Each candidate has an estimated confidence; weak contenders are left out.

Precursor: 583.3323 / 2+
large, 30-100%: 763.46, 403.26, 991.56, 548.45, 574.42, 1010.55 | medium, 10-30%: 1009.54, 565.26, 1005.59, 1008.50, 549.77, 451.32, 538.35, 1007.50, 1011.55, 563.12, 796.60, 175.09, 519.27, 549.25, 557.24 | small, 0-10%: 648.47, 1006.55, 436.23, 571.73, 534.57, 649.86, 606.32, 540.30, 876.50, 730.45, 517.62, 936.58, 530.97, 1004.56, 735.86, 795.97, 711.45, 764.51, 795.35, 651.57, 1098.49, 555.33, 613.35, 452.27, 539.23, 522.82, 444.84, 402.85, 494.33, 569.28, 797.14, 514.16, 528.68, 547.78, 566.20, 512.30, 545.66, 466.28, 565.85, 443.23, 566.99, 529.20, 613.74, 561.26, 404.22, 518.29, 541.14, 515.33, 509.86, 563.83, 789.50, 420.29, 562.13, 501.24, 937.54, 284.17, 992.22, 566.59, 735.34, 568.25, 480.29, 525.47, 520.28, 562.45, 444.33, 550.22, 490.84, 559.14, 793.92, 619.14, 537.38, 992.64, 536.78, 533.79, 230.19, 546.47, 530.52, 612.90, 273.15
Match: [TMTpro]-MIVDLDR (prob. 95%)
Modifications: a TMTpro tag on the N-terminus; Chemical formula: C44[13C]7H89N11[15N]2O15S; Calculated monoisotopic mass: 1164.6497 Da; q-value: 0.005; Source protein: PF00070 family, FAD-dependent NAD(P)-disulfide oxidoreductase (KY5_7475, A0A291QM00); Residues: 412-418; Protein's organism: Streptomyces formicae; Observed mass: 1164.650 Da
Peak assignments: 175.09 = y1 | 273.15 = y2-NH3 | 403.26 = y3 | 404.22 = y3 iso1 | 436.23 = b1 | 501.24 = y4-NH3 | 518.29 = y4 | 574.42 = parent-H2O^2+ | 648.47 = b3 | 730.45 = y6 | 763.46 = b4 | 764.51 = b4 iso1 | 876.50 = b5 | 991.56 = b6

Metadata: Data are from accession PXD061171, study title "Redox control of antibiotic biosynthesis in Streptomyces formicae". The biological material was derived from Streptomyces formicae. The sample: material: whole-cell biomass; medium: SFM agar; time: 5 days growth. Enzymatic digestion was performed using trypsin. MS instrument: Orbitrap Eclipse | fragmentation: CID. Low-resolution MS/MS; allow 0.5 m/z on fragment masses.